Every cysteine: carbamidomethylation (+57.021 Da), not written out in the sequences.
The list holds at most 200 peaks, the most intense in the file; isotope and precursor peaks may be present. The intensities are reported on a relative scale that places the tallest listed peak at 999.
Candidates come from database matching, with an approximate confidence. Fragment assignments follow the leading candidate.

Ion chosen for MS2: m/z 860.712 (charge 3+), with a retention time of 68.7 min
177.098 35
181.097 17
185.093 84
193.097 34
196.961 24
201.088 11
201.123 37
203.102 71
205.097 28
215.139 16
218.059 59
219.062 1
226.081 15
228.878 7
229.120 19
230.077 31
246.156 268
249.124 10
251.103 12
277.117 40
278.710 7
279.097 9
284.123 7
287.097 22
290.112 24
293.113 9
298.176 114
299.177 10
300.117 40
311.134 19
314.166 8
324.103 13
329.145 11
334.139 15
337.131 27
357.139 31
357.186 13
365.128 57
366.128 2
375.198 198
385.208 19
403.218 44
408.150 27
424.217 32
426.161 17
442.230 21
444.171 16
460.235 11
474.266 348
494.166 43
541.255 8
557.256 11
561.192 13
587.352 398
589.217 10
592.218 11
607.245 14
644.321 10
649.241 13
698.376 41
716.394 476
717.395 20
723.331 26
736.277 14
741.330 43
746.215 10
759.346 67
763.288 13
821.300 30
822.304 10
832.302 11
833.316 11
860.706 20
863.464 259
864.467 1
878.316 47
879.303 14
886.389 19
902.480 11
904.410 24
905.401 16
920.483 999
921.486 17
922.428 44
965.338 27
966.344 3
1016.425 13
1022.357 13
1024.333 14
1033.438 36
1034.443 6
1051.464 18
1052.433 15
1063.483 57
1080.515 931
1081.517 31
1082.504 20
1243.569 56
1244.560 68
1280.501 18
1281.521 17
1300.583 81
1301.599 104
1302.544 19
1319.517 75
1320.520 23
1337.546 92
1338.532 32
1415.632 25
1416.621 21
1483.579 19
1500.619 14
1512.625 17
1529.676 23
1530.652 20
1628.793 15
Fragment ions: 920.483 y8, 1080.515 y9, 716.394 y6, 587.352 y5, 474.266 y4, 246.156 y2, 863.464 y7, 375.198 y3, 298.176 b3-H2O, 1337.546 b13, 185.093 b2-H2O, 1300.583 y11, 1319.517 b13-H2O, 203.102 b2, 759.346 b8, 218.059 int(CG), 365.128 int(CGF), 1063.483 y9-NH3, 1243.569 y10, 403.218 b4, 922.428 b9, 741.330 b8-H2O, 698.376 y6-H2O, 300.117 int(PSD), 277.117 int(FE), 201.123 int(LS), 1033.438 b10-H2O, 1081.517 y9 iso1, 230.077 int(ND), 357.139 int(GPSD), 205.097 int(GF), 1415.632 y12, 904.410 b9-H2O, 1529.676 y13, 1320.520 b13-H2O iso1, 287.097 int(NDG), 442.230 b5-H2O, 860.706 precursor³⁺, 717.395 y6 iso1, 1483.579 b14-NH3, 385.208 b4-H2O, 229.120 y4-NH3²⁺, 1051.464 b10, 1512.625 y13-NH3, 921.486 y8 iso1, 215.139 int(TL), 334.139 int(GFE), 1052.433 y18-NH3²⁺, 1500.619 b14, 357.186 y3-H2O, 324.103 int(YC), 251.103 int(DY-CO), 460.235 b5, 902.480 y8-H2O, 329.145 int(SGPS), 201.088 int(EA), 644.321 b7, 299.177 b3-H2O iso1, 249.124 int(FE-CO), 279.097 int(DY), 293.113 int(YE), 1034.443 b10-H2O iso1, 366.128 int(SDY), 219.062 int(CG) iso1, 864.467 y7 iso1
What it could be:
1) TTLSGPSDYENDGYCGFEIVEAR 99%
Modified residues: only the fixed ones; Theoretical neutral mass: 2579.1122 Da; Explained intensity: 84%; Backbone bonds with an ion: 18 of 22; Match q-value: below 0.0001; Protein's organism: Sordaria macrospora; Observed mass: 2579.114 Da; Order taken from the database: L3-S4, P6-S7, A22-R23

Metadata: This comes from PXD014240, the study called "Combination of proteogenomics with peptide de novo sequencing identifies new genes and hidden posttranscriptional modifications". Sample origin: Sordaria macrospora. The sample: strain: R19027 (wild type); genotype: wild type; genome: PRJNA391581; material: mycelium; time: 7 days; medium: BMM liquid medium; method: trypsin digestion, pH 8. Enzyme: trypsin.